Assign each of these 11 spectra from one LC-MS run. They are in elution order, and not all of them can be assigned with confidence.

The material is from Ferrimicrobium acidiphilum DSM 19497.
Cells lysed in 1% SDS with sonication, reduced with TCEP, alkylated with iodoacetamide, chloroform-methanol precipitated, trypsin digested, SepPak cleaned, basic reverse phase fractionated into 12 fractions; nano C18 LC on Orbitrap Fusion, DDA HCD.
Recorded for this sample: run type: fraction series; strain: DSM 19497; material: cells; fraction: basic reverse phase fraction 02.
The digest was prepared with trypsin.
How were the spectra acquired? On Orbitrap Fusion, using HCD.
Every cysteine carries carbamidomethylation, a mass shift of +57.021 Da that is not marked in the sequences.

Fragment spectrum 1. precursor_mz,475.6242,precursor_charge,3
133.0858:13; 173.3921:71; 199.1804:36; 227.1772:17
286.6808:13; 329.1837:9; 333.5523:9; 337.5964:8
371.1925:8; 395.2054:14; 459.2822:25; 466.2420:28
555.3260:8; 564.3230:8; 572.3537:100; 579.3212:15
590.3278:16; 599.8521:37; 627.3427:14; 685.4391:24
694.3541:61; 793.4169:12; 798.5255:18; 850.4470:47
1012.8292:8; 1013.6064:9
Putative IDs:
  LLANSQLLPATKR, probability 99%
PTMs: none; Calculated mass: 1423.8511 Da; Protein: Benzoate--CoA ligase (bclA, A0A0D8FXU4); Precursor neutral mass: 1423.851 Da
What each peak is:
572.35  y5
286.68  y5 2+
685.44  y6
798.53  y7
1013.61  y9
564.32  y10 2+
599.85  y11 2+
227.18  b2
627.34  b6
555.33  y5-NH3
199.18  a2
329.18  SQL internal

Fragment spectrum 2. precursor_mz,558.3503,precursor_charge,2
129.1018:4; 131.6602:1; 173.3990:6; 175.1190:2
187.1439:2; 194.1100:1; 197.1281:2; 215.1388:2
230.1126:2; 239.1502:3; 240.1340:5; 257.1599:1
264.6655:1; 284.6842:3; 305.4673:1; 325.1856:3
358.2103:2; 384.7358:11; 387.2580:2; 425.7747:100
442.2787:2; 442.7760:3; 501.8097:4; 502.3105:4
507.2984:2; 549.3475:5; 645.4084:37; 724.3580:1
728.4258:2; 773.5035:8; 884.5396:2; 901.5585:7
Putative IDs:
  LTQKPFLLR, probability 99%
PTMs: none; Calculated mass: 1114.6863 Da; Protein: Putative niacin/nicotinamide transporter NaiP (naiP2, A0A0D8FTH3); Precursor neutral mass: 1114.686 Da
What each peak is:
175.12  y1
645.41  y5
773.50  y6
387.26  y6 2+
901.56  y7
501.81  y8 2+
215.14  b2
358.21  b6 2+
884.54  y7-NH3
442.78  y7-NH3 2+
197.13  b2-H2O
325.19  b3-H2O
187.14  a2
549.35  parent-H2O 2+
502.31  y8 2+ iso1

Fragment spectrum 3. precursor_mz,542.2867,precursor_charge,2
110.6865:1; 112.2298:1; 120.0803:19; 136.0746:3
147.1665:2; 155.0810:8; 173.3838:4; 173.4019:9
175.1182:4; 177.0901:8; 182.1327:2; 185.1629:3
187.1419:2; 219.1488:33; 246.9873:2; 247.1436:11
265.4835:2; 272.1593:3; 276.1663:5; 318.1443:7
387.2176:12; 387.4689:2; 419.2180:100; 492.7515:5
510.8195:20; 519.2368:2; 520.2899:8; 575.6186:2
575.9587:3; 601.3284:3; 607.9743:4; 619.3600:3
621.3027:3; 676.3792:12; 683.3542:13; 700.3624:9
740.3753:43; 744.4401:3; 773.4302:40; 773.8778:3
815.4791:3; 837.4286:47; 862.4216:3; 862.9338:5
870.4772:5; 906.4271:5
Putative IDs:
  VFPGYVM[Oxidation]VR, probability 99%
PTMs: oxidation on M7; Calculated mass: 1082.5583 Da; Protein: Transcription termination/antitermination protein NusG (nusG, A0A0D8FWQ0); Precursor neutral mass: 1082.559 Da
What each peak is:
175.12  y1
520.29  y4
683.35  y5
740.38  y6
837.43  y7
419.22  y7 2+
492.75  y8 2+
247.14  b2
619.36  y5-CH4SO
676.38  y6-CH4SO
773.43  y7-CH4SO
387.22  y7-CH4SO 2+
219.15  a2
155.08  PG internal
318.14  PGY internal
120.08  imm(F)
136.07  imm(Y)

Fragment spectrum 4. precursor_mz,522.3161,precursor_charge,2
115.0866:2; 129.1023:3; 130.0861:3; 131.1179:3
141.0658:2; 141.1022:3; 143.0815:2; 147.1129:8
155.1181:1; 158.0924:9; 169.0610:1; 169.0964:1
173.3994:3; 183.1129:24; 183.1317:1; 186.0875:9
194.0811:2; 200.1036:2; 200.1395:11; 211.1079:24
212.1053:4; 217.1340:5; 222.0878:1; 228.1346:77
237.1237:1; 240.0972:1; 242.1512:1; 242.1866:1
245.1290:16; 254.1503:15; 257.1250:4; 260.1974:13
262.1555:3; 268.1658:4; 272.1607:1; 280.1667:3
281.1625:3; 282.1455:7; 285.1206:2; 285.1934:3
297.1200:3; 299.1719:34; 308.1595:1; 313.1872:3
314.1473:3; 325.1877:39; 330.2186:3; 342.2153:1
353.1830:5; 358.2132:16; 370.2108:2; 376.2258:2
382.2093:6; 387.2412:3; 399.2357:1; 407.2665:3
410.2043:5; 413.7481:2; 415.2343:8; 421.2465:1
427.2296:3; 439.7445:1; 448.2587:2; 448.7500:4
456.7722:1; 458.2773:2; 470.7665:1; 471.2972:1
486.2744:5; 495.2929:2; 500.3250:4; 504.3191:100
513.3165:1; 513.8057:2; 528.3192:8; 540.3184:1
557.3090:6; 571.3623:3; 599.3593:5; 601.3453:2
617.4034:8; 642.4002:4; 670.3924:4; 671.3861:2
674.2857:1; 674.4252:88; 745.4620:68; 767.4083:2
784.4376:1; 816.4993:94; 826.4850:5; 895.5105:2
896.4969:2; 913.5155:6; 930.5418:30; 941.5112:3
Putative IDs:
  LNAAGLPFIK, probability 99%
PTMs: none; Calculated mass: 1042.6175 Da; Protein: Isocitrate dehydrogenase [NADP] (icd1, A0A0D8FWG7); Precursor neutral mass: 1042.618 Da
What each peak is:
147.11  y1
260.20  y2
407.27  y3
504.32  y4
617.40  y5
674.43  y6
745.46  y7
816.50  y8
930.54  y9
228.13  b2
299.17  b3
370.21  b4
427.23  b5
540.32  b6
784.44  b8
129.10  y1-H2O
130.09  y1-NH3
242.19  y2-H2O
913.52  y9-NH3
211.11  b2-NH3
281.16  b3-H2O
282.15  b3-NH3
353.18  b4-NH3
410.20  b5-NH3
767.41  b8-NH3
200.14  a2
342.22  a4
399.24  a5
513.32  parent-H2O 2+
513.81  parent-NH3 2+
115.09  AA-CO internal
143.08  AA internal
158.09  NA-CO internal
186.09  NA internal
200.10  AAG internal
217.13  PF-CO internal
242.15  AGL internal
245.13  PF internal
257.13  NAA internal
268.17  GLP internal
313.19  AAGL internal
314.15  NAAG internal
358.21  LPF internal
415.23  GLPF internal
471.30  LPFI internal

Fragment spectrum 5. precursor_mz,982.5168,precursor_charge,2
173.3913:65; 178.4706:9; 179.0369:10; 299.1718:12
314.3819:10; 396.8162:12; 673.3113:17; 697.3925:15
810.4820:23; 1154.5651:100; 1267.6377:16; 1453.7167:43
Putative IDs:
  IGQIVGELPSPLSPPSGCR, probability 90%
PTMs: only the fixed ones; Calculated mass: 1963.0197 Da; Protein: Glutathione import ATP-binding protein GsiA (gsiA1, A0A0D8FYT6); Precursor neutral mass: 1963.019 Da
What each peak is:
673.31  y6
1154.57  y11
1267.64  y12
1453.72  y14
299.17  b3
697.39  b7
810.48  b8

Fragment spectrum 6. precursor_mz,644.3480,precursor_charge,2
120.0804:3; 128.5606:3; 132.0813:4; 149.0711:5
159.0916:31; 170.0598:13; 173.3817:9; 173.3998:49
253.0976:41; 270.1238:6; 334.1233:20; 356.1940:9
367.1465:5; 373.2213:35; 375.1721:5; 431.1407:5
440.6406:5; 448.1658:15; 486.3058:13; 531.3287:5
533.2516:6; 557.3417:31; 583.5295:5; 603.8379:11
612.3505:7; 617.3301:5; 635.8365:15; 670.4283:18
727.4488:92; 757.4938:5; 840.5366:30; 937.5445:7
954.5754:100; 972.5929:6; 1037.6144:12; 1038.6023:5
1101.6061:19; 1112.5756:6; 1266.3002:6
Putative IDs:
  WM[Oxidation]NLGLALPTR, probability 99%
PTMs: oxidation on M2; Calculated mass: 1286.6805 Da; Protein: Multiple sugar-binding protein (msmE, A0A0D8FU92); Precursor neutral mass: 1286.681 Da
What each peak is:
373.22  y3
486.31  y4
557.34  y5
670.43  y6
727.45  y7
840.54  y8
954.58  y9
1101.61  y10
334.12  b2
448.17  b3
356.19  y3-NH3
937.54  y9-NH3
1037.61  y10-CH4SO
270.12  b2-CH4SO
431.14  b3-NH3
612.35  parent-CH4SO 2+
635.84  parent-NH3 2+
375.17  M[Oxidation]NL internal
159.09  imm(W)

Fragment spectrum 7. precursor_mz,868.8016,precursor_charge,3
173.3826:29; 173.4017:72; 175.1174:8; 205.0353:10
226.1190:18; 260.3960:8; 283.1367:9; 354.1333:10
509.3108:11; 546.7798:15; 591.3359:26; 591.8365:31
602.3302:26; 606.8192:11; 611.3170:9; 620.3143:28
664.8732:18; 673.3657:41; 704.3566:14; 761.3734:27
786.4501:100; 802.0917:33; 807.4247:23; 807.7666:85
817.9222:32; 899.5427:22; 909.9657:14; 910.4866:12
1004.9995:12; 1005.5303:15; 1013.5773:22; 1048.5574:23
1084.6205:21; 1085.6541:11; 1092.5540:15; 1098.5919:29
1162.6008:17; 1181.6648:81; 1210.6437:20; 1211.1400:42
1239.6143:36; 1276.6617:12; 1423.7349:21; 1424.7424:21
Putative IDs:
  IAPQVSLGHTSGQFPANILAEQAVR, probability 90%
PTMs: none; Calculated mass: 2603.3820 Da; Protein: Uncharacterized protein (FEAC_27280, A0A0D8FRD7); Precursor neutral mass: 2603.383 Da
What each peak is:
175.12  y1
602.33  y5
673.37  y6
786.45  y7
899.54  y8
1013.58  y9
1084.62  y10
1181.66  y11
591.34  y11 2+
664.87  y12 2+
1048.56  y20 2+
1210.64  y23 2+
509.31  b5
1276.66  b13
1423.73  b14
909.97  b18 2+
226.12  PQ internal
591.84  y11 2+ iso1
1211.14  y23 2+ iso1
1424.74  b14 iso1

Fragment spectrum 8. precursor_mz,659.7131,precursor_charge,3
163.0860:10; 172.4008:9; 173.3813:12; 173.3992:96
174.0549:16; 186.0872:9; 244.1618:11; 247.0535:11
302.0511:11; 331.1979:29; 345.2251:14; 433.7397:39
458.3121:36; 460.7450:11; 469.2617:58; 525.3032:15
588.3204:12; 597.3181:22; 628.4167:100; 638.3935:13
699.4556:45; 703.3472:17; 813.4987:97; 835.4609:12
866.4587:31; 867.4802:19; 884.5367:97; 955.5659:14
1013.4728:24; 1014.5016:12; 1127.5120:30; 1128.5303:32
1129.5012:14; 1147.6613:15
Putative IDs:
  GVPVATVGINNAANAGLLAVR, probability 90%
PTMs: none; Calculated mass: 1976.1167 Da; Protein: N5-carboxyaminoimidazole ribonucleotide mutase (purE, A0A0D8FWX7); Precursor neutral mass: 1976.117 Da
What each peak is:
345.23  y3
458.31  y4
628.42  y6
699.46  y7
813.50  y8
884.54  y9
955.57  y10
525.30  b6
186.09  NA internal

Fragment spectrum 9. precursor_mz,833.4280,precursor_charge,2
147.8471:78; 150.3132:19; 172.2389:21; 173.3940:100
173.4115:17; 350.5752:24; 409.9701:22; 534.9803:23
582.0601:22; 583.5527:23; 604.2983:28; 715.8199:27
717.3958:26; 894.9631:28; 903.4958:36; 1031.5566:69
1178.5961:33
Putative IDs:
  SSLSLM[Oxidation]QSVIADATAR, probability 90%
PTMs: oxidation on M6; Calculated mass: 1664.8403 Da; Protein: Pseudomonalisin (pcp4, A0A0D8FTV2); Precursor neutral mass: 1664.841 Da
What each peak is:
717.40  y7
903.50  y9
1031.56  y10
1178.60  y11

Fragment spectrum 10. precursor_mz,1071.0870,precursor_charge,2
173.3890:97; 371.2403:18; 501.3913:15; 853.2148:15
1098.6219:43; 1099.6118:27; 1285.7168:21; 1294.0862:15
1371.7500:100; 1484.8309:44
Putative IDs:
  LGCVNLISSVGTDLVIEPVR, probability 60%
Precursor neutral mass: 2140.159 Da
What each peak is:
371.24  y3
1098.62  y10
1371.75  y13
1484.83  y14

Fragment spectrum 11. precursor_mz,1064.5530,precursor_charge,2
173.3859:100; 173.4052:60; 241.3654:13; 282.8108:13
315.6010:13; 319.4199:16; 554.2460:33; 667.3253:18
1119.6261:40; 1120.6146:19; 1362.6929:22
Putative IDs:
  [Gln->pyro-Glu]-QALEELVDQPQWISTFLK, probability 60%
Precursor neutral mass: 2127.091 Da
What each peak is:
1119.63  y9
1362.69  y11
554.25  b5
667.33  b6